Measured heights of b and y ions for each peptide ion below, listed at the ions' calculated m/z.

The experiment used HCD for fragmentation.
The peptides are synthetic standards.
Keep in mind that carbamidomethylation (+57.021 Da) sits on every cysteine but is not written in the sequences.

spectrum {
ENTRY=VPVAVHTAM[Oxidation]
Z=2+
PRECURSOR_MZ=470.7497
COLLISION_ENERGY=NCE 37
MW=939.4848
mass  Rel. Int. (%)  Ion
166.053  100  y1
197.128  44  b2
237.090  13  y2
338.138  8  y3
367.234  16  b4
421.215  15  y8^2
475.197  35  y4
574.265  11  y5
645.302  49  y6
744.371  33  y7
841.424  7  y8
}

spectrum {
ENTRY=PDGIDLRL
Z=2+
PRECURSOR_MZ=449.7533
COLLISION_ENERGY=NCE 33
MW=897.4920
mass  Rel. Int. (%)  Ion
132.102  13  y1
213.087  20  b2
270.108  13  b3
288.203  21  y2
383.193  2  b4
401.287  76  y3
498.219  6  b5
516.314  22  y4
629.398  4  y5
686.420  67  y6
801.446  100  y7
}

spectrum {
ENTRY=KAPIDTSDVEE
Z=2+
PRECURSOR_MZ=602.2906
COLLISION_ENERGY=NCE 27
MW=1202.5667
mass  Rel. Int. (%)  Ion
148.060  83  y1
200.139  11  b2
277.103  27  y2
376.171  4  y3
410.276  14  b4
414.709  11  b8^2
464.243  7  b9^2
525.303  11  b5
528.764  8  b10^2
578.230  2  y5
626.351  6  b6
679.278  1  y6
713.383  6  b7
794.305  1  y7
828.410  71  b8
927.478  100  b9
1004.442  6  y9
1056.521  65  b10
}

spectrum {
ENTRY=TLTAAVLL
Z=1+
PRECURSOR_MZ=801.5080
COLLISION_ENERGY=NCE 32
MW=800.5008
mass  Rel. Int. (%)  Ion
215.139  30  b2
245.186  14  y2
316.187  23  b3
387.224  20  b4
458.261  100  b5
557.329  45  b6
670.413  7  b7
}

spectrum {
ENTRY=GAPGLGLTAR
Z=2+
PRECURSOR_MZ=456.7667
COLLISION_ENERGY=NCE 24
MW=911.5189
mass  Rel. Int. (%)  Ion
129.066  1  b2
347.204  1  y3
392.737  100  y8^2
396.224  2  b5
460.288  1  y4
517.309  11  y5
630.393  4  y6
687.415  7  y7
784.468  4  y8
}

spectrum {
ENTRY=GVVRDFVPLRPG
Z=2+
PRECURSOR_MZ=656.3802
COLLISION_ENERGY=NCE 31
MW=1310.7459
mass  Rel. Int. (%)  Ion
157.097  3  b2
173.092  19  y2
256.166  4  b3
329.193  4  y3
412.267  7  b4
435.745  6  b8^2
527.294  21  b5
539.330  28  y5
570.338  100  b10^2
578.335  3  y10^2
618.864  4  b11^2
627.870  6  y11^2
638.398  4  y6
674.362  3  b6
773.430  29  b7
785.467  22  y7
900.494  13  y8
983.567  5  b9
}

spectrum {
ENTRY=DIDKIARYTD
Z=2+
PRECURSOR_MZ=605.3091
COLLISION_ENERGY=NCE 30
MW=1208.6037
mass  Rel. Int. (%)  Ion
134.045  3  y1
229.118  34  b2
235.092  10  y2
344.145  16  b3
398.156  4  y3
406.735  10  b7^2
433.740  43  y7^2
472.240  12  b4
488.267  8  b8^2
491.254  72  y8^2
538.790  21  b9^2
547.796  38  y9^2
554.257  16  y4
585.324  23  b5
625.294  100  y5
656.361  4  b6
738.378  84  y6
812.462  4  b7
866.473  23  y7
975.526  3  b8
981.500  40  y8
}

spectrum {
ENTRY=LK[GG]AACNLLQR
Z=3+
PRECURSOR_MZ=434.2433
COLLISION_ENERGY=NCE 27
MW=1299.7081
mass  Rel. Int. (%)  Ion
175.119  12  y1
208.634  3  y3^2
249.655  3  b4^2
265.176  2  y4^2
303.178  57  y2
329.671  3  b5^2
356.229  6  b2
386.692  5  b6^2
402.213  1  y6^2
416.262  100  y3
427.266  7  b3
443.234  3  b7^2
498.303  15  b4
529.346  19  y4
594.319  2  y9^2
643.389  15  y5
658.334  14  b5
772.377  34  b6
885.461  6  b7
}

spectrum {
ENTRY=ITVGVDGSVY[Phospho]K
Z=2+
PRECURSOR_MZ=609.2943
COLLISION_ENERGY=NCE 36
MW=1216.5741
mass  Rel. Int. (%)  Ion
147.113  29  y1
215.139  46  b2
390.142  100  y2
489.211  27  y3
576.243  18  y4
585.324  8  b6
633.264  66  y5
748.291  65  y6
847.360  18  y7
904.381  87  y8
1003.450  33  y9
1104.497  14  y10
}